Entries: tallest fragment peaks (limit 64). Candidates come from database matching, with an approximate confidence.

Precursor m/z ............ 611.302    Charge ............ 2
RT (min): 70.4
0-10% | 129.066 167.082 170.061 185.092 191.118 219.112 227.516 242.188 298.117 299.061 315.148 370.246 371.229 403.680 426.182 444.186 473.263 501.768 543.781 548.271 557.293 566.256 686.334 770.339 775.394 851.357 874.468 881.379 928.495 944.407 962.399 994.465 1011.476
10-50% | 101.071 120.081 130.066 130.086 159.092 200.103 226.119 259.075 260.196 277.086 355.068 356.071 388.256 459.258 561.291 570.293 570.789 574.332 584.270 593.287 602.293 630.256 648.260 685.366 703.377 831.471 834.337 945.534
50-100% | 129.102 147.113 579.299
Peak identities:
101.07: immonium Q
129.10: y1-H2O
130.09: y1-NH3
147.11: y1
159.09: immonium W
242.19: y2-H2O
259.08: b2-H2O
260.20: y2
277.09: b2
370.25: y3-H2O
371.23: y3-NH3
388.26: y3
444.19: int EWQ
473.26: y7++
574.33: y4
579.30: precursor-CH4SO++
584.27: b5-CH4SO
602.29: precursor-H2O++
630.26: b5-H2O
648.26: b5
685.37: y5-H2O
703.38: y5
831.47: y6
834.34: b6
928.50: y7-NH3
944.41: b7-H2O
962.40: b7
Matches:
- (+27.99)-TM(+15.99)NKEWQLK, 90%
PTMs: formylation on the N-terminus and oxidation on M2 | Molecular formula: C53H84N14O17S | Calculated monoisotopic mass: 1220.5860 Da | Bond coverage: 7 of 8 | Protein: Cytochrome c oxidase subunit 5A, mitochondrial (COX5A, P00424)

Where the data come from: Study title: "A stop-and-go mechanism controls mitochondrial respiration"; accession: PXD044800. Taxonomy: Saccharomyces cerevisiae. The sample: material: mitochondria. The protease here was trypsin. The instrument used was Orbitrap Exploris 480.